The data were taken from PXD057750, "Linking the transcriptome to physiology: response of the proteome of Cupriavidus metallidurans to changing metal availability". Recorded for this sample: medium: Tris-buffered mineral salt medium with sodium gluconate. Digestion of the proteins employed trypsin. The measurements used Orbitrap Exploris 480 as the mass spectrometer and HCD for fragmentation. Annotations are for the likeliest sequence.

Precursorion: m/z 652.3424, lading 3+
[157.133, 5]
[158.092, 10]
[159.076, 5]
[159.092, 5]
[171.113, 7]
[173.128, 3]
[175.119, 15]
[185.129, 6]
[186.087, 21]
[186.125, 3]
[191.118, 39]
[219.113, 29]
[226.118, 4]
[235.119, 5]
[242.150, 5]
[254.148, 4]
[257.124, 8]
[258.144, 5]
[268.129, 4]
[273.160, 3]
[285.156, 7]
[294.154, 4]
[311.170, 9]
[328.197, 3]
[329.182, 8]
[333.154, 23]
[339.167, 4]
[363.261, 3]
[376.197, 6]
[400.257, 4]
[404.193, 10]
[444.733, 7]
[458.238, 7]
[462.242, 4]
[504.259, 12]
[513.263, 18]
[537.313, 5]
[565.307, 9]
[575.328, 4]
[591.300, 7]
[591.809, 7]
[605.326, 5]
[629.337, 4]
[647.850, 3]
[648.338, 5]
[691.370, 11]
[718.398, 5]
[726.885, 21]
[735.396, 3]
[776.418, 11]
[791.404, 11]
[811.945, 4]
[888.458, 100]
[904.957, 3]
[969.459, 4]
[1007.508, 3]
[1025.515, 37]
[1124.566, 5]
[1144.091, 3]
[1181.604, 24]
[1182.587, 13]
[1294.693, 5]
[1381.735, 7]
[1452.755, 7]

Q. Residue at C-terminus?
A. Arginine [R].

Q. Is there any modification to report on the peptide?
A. No, nothing to report.

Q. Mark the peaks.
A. 175.119 = y1+ +R, 462.242 = y3+ +TW, 575.328 = y4+ +I, 791.404 = y6+ +SE, 888.458 = y7+ +P, 444.733 = y7++, 1025.515 = y8+ +H, 513.263 = y8++, 1181.604 = y10+ +GV, 591.300 = y10++, 1294.693 = y11+ +L, 647.850 = y11++, 1381.735 = y12+ +S, 691.370 = y12++, 1452.755 = y13+ +A, 726.885 = y13++, 776.418 = y14++ +V, 811.945 = y15++ +A, 219.113 = b2+ +FA, 333.154 = b3+ +N, 404.193 = b4+ +A, 158.092 = y1-NH3+, 1007.508 = y8-H2O+, 504.259 = y8-H2O++, 191.118 = a2+, 376.197 = a4+, 159.076 = internal-AS, 171.113 = internal-AV, 186.087 = internal-AN, 235.119 = internal-HP, 242.150 = internal-AVA, 257.124 = internal-ANA, 258.144 = internal-VAS, 285.156 = internal-NAV, 294.154 = internal-GVH, 329.182 = internal-AVAS, 159.092 = Imm-W

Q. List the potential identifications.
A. FANAVASLGVHPSEITWR - 99%

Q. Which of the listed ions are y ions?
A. y1, y3, y4, y6, y7, y8, y10, y11, y12, y13, y14 and y15.

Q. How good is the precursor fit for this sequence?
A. Calculation gives m/z 652.3426, hence an error of -0.4 ppm.